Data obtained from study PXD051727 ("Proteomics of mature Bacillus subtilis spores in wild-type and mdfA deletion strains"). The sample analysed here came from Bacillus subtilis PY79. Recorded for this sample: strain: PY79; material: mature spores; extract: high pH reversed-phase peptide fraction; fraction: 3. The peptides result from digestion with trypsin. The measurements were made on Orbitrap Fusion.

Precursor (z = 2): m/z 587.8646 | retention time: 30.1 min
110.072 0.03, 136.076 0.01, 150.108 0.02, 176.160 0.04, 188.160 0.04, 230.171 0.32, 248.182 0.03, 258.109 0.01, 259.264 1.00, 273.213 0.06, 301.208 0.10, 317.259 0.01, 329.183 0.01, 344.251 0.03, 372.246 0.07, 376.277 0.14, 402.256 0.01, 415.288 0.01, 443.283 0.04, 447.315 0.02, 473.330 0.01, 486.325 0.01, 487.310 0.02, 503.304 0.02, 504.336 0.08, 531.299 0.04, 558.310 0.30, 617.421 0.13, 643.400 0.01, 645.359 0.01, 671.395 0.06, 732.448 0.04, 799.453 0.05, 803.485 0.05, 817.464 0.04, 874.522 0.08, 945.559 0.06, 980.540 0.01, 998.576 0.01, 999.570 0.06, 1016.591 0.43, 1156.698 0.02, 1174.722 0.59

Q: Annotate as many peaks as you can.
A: 230.171 [intact tag], 258.109 [AAD internal], 273.213 [a1], 301.208 [b1], 344.251 [a2], 372.246 [b2], 376.277 [y1], 415.288 [a3], 443.283 [b3], 486.325 [y2-H2O], 487.310 [y2-NH3], 504.336 [y2], 558.310 [b4], 617.421 [y3], 643.400 [a5], 671.395 [b5], 732.448 [y4], 799.453 [b6], 803.485 [y5], 874.522 [y6], 1174.722 [precursor]

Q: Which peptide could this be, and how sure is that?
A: (+229.16)-AAADIQK(+229.16), 0.99